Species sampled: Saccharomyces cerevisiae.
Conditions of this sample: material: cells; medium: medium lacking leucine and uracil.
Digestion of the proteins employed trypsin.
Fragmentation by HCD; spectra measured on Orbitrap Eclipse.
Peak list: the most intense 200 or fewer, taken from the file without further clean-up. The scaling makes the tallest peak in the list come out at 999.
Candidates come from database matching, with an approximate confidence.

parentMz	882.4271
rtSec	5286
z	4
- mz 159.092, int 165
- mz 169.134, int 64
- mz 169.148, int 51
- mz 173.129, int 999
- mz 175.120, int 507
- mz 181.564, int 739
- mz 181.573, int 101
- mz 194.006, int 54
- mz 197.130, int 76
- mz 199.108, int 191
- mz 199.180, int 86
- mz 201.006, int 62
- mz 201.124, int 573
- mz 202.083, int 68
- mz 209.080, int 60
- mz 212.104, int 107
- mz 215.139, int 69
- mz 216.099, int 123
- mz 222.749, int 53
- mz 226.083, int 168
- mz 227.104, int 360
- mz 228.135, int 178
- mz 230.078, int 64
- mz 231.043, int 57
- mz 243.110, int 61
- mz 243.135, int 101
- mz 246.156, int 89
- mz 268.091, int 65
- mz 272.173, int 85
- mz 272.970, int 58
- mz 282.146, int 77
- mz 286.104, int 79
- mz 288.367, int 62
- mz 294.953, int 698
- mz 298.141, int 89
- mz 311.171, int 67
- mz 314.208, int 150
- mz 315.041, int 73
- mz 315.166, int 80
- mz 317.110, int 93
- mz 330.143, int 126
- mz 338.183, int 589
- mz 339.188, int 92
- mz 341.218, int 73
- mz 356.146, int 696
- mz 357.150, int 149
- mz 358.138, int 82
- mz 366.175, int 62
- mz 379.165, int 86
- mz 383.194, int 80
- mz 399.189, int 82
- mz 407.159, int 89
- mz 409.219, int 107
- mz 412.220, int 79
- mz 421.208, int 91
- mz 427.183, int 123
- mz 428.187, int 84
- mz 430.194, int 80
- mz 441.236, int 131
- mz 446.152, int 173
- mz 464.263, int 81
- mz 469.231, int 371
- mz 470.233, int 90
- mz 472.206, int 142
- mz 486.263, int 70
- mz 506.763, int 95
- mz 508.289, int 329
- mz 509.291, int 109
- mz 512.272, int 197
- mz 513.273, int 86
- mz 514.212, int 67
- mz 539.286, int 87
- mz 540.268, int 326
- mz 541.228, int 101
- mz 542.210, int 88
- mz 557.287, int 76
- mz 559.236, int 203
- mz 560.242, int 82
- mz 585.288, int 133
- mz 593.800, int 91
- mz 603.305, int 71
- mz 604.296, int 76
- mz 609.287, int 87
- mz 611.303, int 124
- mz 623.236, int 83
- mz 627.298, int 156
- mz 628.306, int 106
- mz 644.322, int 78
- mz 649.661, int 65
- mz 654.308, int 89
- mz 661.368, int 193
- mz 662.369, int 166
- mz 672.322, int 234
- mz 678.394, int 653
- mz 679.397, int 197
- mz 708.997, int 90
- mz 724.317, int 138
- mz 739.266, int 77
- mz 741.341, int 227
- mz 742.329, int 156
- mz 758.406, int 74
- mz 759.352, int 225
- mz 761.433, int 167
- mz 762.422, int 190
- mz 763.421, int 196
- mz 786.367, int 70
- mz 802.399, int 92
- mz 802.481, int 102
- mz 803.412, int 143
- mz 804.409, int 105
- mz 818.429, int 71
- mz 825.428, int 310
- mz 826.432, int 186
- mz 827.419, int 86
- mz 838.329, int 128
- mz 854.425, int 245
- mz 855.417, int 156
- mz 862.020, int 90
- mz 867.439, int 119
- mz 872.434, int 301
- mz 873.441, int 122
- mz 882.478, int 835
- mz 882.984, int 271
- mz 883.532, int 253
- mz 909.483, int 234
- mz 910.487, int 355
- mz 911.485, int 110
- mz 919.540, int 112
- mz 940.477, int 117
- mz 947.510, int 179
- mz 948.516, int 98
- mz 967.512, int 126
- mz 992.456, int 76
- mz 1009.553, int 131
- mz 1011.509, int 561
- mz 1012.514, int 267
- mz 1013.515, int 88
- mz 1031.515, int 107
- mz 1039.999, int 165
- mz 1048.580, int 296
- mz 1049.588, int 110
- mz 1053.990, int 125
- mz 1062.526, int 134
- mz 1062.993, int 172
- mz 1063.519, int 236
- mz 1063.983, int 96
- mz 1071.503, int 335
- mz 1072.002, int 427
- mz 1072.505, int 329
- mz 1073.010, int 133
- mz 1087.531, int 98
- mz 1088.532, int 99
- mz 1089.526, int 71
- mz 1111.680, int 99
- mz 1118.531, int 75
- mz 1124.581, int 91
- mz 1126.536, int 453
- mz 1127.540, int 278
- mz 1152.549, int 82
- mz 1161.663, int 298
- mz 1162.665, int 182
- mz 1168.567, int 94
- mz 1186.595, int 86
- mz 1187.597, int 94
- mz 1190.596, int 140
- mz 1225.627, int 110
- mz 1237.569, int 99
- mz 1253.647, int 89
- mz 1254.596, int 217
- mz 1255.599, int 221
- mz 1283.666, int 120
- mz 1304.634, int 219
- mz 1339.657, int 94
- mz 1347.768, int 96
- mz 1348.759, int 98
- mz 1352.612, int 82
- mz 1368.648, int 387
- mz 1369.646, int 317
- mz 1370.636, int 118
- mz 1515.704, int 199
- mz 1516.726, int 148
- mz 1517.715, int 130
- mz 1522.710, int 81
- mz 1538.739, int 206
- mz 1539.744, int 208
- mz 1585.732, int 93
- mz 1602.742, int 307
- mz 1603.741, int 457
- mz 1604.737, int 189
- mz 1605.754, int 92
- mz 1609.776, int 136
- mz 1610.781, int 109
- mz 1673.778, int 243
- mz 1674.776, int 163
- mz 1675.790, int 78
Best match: SILSNDEILNSQAPEELASFNQDWM(+15.99)K(+42.01)K(+42.01)YR, probable
Modifications: oxidation on M25, acetylation on K26 and acetylation on K27
Intensity explained: 57%
Taxon: Saccharomyces cerevisiae
Precursor neutral mass: 3525.679 Da
Order taken from the database: S1-I2, S4-E7, L9-S11, Q12-A13, P14-L17
Ion assignments:
mz,ion
175.120,y1
338.183,y2
508.289,y3
678.394,y4
825.428,y5
1011.509,y6
1126.536,y7
1254.596,y8
1368.648,y9
1515.704,y10
1602.742,y11
1673.778,y12
1071.503,y16++
201.124,b2
314.208,b3
759.352,b7
872.434,b8
1186.595,b11
661.368,y4-NH3
761.433,y5-CH4SO
947.510,y6-CH4SO
1190.596,y8-CH4SO
1237.569,y8-NH3
1304.634,y9-CH4SO
1538.739,y11-CH4SO
1609.776,y12-CH4SO
1062.993,y16-NH3++
741.341,b7-H2O
742.329,b7-NH3
854.425,b8-H2O
855.417,b8-NH3
967.512,b9-H2O
173.129,a2
199.108,internal-PE-CO
202.083,internal-SN
215.139,internal-EI-CO
216.099,internal-SQ
227.104,internal-PE
228.135,internal-LN
230.078,internal-ND
243.110,internal-NQ
243.135,internal-EI
298.141,internal-APE
315.166,internal-LSN
317.110,internal-SND
330.143,internal-NSQ
341.218,internal-K(+42.01)K(+42.01)
356.146,internal-PEE
358.138,internal-NQD
427.183,internal-APEE
430.194,internal-LSND
446.152,internal-SNDE
469.231,internal-PEEL
472.206,internal-NDEI
540.268,internal-PEELA
627.298,internal-PEELAS
159.092,immonium W
339.188,y2 13C
357.150,internal-PEE 13C
470.233,internal-PEEL 13C
509.291,y3 13C
628.306,internal-PEELAS 13C
662.369,y4-NH3 13C
679.397,y4 13C
826.432,y5 13C
873.441,b8 13C
948.516,y6-CH4SO 13C
1012.514,y6 13C
1013.515,y6 13C2
1072.002,y16++ 13C
1072.505,y16++ 13C2
1073.010,y16++ 13C3
1127.540,y7 13C
1187.597,b11 13C
1255.599,y8 13C
1369.646,y9 13C
1539.744,y11-CH4SO 13C
1603.741,y11 13C
1604.737,y11 13C2
1605.754,y11 13C3
1610.781,y12-CH4SO 13C
1674.776,y12 13C
1675.790,y12 13C2